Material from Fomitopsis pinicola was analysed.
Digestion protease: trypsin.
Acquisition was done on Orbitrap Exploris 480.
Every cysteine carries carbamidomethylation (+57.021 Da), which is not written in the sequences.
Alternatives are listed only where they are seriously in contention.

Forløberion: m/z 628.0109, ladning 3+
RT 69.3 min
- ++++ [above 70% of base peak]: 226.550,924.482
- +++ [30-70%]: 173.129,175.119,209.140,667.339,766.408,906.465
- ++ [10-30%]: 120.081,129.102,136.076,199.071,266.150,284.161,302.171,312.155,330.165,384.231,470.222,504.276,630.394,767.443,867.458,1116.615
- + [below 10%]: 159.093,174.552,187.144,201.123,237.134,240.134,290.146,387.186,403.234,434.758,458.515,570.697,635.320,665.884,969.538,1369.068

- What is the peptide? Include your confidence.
  1. HVDVTTIFTTHATLLGR - firm, 99%

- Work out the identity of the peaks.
  immonium F = 120.081, y1 = 175.119, a2 = 209.140, b2 = 237.134, internal VTT-H2O = 284.161, internal VTT = 302.171, y7 2+ = 384.231, y8 2+ = 434.758, y6 = 630.394, b6-H2O = 635.320, y12 2+ = 665.884, b7 = 766.408, y7 = 767.443, y9 = 969.538, y10 = 1116.615

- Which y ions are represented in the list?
  y1, y6, y7, y8, y9, y10 and y12.

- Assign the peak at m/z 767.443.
  m/z: 767.443 | Ion: y7 | Description: the last 7 residues (HATLLGR), charge 1+

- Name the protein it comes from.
  Glycogen [starch] synthase (FOMPIDRAFT_1024034, S8E491, Fomitopsis schrenkii), residues 178 to 194.

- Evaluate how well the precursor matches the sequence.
  The deviation from the calculated m/z of 628.0109 is 0.0 ppm.